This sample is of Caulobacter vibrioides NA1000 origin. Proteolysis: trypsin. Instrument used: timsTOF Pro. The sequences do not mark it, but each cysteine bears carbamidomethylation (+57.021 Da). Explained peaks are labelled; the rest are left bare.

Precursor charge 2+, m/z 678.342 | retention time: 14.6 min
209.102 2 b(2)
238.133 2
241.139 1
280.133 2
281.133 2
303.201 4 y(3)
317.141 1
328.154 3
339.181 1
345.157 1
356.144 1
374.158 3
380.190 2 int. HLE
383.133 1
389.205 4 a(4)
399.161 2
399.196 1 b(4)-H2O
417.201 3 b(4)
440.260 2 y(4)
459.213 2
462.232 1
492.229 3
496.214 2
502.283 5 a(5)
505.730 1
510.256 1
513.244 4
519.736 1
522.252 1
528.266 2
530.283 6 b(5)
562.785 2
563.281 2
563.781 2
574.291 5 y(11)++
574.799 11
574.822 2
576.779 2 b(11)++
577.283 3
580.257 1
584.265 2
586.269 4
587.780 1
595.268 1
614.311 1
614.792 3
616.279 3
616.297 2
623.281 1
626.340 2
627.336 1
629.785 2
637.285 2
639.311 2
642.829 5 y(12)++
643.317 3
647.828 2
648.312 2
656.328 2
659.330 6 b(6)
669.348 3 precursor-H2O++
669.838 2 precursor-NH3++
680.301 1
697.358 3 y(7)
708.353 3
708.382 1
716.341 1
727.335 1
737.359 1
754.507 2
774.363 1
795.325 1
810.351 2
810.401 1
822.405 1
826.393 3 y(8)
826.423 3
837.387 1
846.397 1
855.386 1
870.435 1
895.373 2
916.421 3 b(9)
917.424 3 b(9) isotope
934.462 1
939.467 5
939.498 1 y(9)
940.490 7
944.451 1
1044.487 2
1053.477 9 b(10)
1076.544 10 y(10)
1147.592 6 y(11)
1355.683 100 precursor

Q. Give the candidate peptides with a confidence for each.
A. AHAHLEAGEHVGK, 99%